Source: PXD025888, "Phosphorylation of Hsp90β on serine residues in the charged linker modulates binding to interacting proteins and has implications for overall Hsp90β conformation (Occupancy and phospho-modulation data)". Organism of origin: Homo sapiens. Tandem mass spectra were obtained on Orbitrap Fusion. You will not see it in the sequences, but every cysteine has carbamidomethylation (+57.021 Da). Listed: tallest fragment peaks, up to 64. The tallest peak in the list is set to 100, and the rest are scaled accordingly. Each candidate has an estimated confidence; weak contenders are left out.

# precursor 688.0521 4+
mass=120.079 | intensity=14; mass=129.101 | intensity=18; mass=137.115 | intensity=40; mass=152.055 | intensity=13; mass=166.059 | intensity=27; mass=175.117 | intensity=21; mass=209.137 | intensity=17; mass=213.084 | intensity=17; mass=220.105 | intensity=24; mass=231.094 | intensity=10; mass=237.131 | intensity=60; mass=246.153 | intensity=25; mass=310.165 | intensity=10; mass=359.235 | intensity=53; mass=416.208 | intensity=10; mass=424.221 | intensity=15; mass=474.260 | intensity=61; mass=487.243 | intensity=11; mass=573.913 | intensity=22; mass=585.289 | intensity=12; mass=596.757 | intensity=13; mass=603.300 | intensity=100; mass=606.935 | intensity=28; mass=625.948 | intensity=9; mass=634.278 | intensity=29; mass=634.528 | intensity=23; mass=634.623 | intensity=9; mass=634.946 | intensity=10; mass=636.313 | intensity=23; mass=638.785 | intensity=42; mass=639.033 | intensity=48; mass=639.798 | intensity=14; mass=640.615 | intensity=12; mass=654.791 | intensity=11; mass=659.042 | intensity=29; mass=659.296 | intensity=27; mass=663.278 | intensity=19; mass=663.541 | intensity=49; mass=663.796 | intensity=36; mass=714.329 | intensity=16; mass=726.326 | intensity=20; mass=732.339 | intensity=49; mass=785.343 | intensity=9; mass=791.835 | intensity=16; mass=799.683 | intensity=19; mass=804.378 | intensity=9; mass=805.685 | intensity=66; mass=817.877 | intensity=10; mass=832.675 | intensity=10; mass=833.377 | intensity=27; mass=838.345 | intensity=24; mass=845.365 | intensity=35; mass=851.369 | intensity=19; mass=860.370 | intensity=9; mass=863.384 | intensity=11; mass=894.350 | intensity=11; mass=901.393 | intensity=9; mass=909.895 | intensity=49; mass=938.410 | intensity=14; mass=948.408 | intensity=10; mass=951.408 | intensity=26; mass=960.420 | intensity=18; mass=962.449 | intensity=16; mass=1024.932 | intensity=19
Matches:
* VHLRPDEDLRNCES(ph)DTEEDIAR (prob. 0.99)
Formula: C107H174N35O46PS
Theoretical neutral mass: 2748.1811 Da
Explained intensity: 52%
Bond coverage: 13 of 21
Protein match: Death-associated protein kinase 2 (DAPK2, Q9UIK4)
Organism: Homo sapiens
Order not shown by the fragments: L3-E7, L9-E13
Peak labels:
mass=120.079 | intensity=14 | ann=unknown; mass=129.101 | intensity=18 | ann=unknown; mass=137.115 | intensity=40 | ann=unknown; mass=152.055 | intensity=13 | ann=unknown; mass=166.059 | intensity=27 | ann=unknown; mass=175.117 | intensity=21 | ann=y1; mass=209.137 | intensity=17 | ann=a2; mass=213.084 | intensity=17 | ann=int PD; mass=220.105 | intensity=24 | ann=unknown; mass=231.094 | intensity=10 | ann=int TE; mass=237.131 | intensity=60 | ann=b2; mass=246.153 | intensity=25 | ann=y2; mass=310.165 | intensity=10 | ann=unknown; mass=359.235 | intensity=53 | ann=y3; mass=416.208 | intensity=10 | ann=unknown; mass=424.221 | intensity=15 | ann=b7²⁺; mass=474.260 | intensity=61 | ann=y4; mass=487.243 | intensity=11 | ann=unknown; mass=573.913 | intensity=22 | ann=unknown; mass=585.289 | intensity=12 | ann=y5-H2O; mass=596.757 | intensity=13 | ann=unknown; mass=603.300 | intensity=100 | ann=y5; mass=606.935 | intensity=28 | ann=unknown; mass=625.948 | intensity=9 | ann=unknown; mass=634.278 | intensity=29 | ann=unknown; mass=634.528 | intensity=23 | ann=unknown; mass=634.623 | intensity=9 | ann=unknown; mass=634.946 | intensity=10 | ann=unknown; mass=636.313 | intensity=23 | ann=unknown; mass=638.785 | intensity=42 | ann=unknown; mass=639.033 | intensity=48 | ann=unknown; mass=639.798 | intensity=14 | ann=unknown; mass=640.615 | intensity=12 | ann=unknown; mass=654.791 | intensity=11 | ann=unknown; mass=659.042 | intensity=29 | ann=unknown; mass=659.296 | intensity=27 | ann=unknown; mass=663.278 | intensity=19 | ann=y21⁴⁺; mass=663.541 | intensity=49 | ann=prec-H3PO4⁴⁺; mass=663.796 | intensity=36 | ann=prec-H3PO4⁴⁺ isotope; mass=714.329 | intensity=16 | ann=y6-H2O; mass=726.326 | intensity=20 | ann=int PDEDLR; mass=732.339 | intensity=49 | ann=y6; mass=785.343 | intensity=9 | ann=unknown; mass=791.835 | intensity=16 | ann=unknown; mass=799.683 | intensity=19 | ann=unknown; mass=804.378 | intensity=9 | ann=unknown; mass=805.685 | intensity=66 | ann=unknown; mass=817.877 | intensity=10 | ann=b13²⁺; mass=832.675 | intensity=10 | ann=unknown; mass=833.377 | intensity=27 | ann=y7; mass=838.345 | intensity=24 | ann=y20³⁺; mass=845.365 | intensity=35 | ann=y14-H3PO4²⁺; mass=851.369 | intensity=19 | ann=unknown; mass=860.370 | intensity=9 | ann=unknown; mass=863.384 | intensity=11 | ann=unknown; mass=894.350 | intensity=11 | ann=y14²⁺; mass=901.393 | intensity=9 | ann=unknown; mass=909.895 | intensity=49 | ann=b15-H3PO4²⁺; mass=938.410 | intensity=14 | ann=unknown; mass=948.408 | intensity=10 | ann=y8; mass=951.408 | intensity=26 | ann=unknown; mass=960.420 | intensity=18 | ann=b16-H3PO4²⁺; mass=962.449 | intensity=16 | ann=b8; mass=1024.932 | intensity=19 | ann=b17-H3PO4²⁺